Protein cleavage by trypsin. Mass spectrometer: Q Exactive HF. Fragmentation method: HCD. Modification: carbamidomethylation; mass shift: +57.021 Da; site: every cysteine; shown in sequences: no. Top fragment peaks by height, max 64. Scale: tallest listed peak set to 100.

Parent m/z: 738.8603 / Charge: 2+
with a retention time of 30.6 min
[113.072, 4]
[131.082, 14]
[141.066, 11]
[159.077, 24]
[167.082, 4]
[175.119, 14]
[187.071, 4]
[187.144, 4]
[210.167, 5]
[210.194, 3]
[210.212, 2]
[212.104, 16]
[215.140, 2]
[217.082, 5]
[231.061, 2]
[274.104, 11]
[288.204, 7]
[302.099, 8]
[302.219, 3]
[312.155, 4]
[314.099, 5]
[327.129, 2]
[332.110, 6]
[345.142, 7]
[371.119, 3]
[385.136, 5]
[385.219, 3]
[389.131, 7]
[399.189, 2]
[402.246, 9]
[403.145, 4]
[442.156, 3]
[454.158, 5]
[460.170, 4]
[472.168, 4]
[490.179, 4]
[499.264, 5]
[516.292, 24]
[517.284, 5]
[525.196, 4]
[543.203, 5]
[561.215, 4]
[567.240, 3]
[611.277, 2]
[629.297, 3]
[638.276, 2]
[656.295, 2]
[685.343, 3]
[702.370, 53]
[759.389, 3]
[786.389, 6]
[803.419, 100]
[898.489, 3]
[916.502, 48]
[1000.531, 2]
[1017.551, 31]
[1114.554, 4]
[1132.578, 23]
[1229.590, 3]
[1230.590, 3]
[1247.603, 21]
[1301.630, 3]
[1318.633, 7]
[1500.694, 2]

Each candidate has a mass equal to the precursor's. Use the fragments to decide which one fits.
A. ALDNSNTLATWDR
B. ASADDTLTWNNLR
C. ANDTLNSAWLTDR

Answer: B
Count the b and y ions that match: 1 for A, 15 for B and 2 for C.

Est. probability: 99%
Fragment annotation: 175.119 [y1]; 288.204 [y2]; 402.246 [y3]; 516.292 [y4]; 702.370 [y5]; 803.419 [y6]; 916.502 [y7]; 1017.551 [y8]; 1132.578 [y9]; 1247.603 [y10]; 1318.633 [y11]; 159.077 [b2]; 345.142 [b4]; 460.170 [b5]; 561.215 [b6]; 385.219 [y3-NH3]; 499.264 [y4-NH3]; 685.343 [y5-NH3]; 786.389 [y6-NH3]; 898.489 [y7-H2O]; 1000.531 [y8-NH3]; 1229.590 [y10-H2O]; 141.066 [b2-H2O]; 212.104 [b3-H2O]; 327.129 [b4-H2O]; 442.156 [b5-H2O]; 543.203 [b6-H2O]; 656.295 [b7-H2O]; 131.082 [a2]; 187.071 [internal AD]; 187.144 [internal TL-CO]; 215.140 [internal TL]; 217.082 [internal DT]; 231.061 [internal DD]; 274.104 [internal SAD]; 302.099 [internal ADD]; 314.099 [internal DDT-H2O]; 332.110 [internal DDT]; 389.131 [internal SADD]; 403.145 [internal ADDT]; 1230.590 [y10-H2O 13C]